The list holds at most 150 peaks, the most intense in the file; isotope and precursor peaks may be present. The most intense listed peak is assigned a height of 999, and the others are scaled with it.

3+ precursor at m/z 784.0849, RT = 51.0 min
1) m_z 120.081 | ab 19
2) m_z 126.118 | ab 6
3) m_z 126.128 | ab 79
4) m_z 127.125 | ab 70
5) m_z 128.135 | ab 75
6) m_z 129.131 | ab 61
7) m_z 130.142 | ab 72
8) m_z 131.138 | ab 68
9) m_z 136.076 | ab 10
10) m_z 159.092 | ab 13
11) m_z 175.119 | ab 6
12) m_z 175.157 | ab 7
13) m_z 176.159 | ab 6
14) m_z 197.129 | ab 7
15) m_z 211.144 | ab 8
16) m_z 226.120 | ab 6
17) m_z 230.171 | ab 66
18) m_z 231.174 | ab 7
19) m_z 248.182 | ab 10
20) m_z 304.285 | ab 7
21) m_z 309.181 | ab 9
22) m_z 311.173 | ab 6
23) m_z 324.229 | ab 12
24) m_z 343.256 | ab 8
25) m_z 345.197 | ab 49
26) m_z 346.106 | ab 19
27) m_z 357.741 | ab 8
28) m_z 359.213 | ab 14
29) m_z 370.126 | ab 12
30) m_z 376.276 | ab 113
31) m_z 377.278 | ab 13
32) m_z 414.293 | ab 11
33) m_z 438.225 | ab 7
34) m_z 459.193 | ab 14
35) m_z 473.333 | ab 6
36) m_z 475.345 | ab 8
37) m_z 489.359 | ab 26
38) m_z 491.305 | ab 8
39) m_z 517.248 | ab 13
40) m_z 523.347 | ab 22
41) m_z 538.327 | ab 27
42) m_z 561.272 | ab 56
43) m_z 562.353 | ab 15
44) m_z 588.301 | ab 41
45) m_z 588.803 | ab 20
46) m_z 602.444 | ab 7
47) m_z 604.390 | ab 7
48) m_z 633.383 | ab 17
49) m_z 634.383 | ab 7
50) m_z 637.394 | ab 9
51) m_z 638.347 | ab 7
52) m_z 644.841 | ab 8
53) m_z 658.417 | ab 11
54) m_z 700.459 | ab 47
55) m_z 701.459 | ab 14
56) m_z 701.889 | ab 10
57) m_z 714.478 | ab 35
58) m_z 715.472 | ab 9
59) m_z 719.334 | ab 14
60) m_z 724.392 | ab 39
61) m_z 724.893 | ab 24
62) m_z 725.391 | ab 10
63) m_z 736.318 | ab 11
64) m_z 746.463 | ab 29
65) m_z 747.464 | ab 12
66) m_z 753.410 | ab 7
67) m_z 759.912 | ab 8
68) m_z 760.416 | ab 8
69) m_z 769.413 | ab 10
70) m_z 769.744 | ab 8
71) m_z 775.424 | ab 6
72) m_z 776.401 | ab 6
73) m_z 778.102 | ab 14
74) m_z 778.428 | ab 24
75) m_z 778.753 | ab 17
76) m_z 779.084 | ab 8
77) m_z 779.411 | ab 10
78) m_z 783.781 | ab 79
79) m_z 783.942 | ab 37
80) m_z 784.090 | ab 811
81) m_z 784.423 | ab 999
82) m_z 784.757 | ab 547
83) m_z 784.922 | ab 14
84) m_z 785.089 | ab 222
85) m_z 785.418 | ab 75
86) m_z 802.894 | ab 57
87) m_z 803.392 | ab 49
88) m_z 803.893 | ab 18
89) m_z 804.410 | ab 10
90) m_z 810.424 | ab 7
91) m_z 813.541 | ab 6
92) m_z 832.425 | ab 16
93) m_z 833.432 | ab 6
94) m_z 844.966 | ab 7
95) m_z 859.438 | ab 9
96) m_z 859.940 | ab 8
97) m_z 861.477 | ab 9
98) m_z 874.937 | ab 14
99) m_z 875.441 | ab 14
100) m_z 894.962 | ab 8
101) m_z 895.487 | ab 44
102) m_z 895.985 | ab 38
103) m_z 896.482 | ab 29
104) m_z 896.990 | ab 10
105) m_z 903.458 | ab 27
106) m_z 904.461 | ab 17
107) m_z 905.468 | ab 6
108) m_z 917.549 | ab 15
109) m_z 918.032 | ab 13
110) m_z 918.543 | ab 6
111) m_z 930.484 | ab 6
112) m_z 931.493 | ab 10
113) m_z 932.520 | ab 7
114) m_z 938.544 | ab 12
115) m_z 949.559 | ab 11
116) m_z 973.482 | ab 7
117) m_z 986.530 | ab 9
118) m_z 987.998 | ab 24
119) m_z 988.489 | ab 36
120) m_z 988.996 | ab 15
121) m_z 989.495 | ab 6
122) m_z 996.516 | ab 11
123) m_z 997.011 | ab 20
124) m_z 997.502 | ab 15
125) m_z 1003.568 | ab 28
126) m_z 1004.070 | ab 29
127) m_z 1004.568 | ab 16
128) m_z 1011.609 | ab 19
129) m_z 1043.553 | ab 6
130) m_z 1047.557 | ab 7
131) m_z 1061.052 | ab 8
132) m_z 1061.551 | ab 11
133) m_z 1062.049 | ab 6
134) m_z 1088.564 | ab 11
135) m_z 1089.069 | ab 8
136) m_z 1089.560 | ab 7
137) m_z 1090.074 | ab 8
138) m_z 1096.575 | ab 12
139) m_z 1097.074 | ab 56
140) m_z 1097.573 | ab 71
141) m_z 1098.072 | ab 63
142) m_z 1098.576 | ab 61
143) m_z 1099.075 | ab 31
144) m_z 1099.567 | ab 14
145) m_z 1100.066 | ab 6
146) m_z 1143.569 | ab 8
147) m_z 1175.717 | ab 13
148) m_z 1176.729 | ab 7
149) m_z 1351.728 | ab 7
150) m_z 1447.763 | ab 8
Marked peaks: none
Candidate: unassigned
Precursor neutral mass: 2349.233 Da

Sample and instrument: The sample was prepared from Rattus norvegicus. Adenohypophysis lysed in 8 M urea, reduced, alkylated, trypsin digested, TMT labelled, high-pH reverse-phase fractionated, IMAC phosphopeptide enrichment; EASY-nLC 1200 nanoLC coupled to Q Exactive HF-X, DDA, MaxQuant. Experimental condition: material: adenohypophysis; multiplexed conditions: negative control and GnRH (gonadorelin) treated. Proteins were subjected to digestion with trypsin. MS/MS fragmentation: HCD.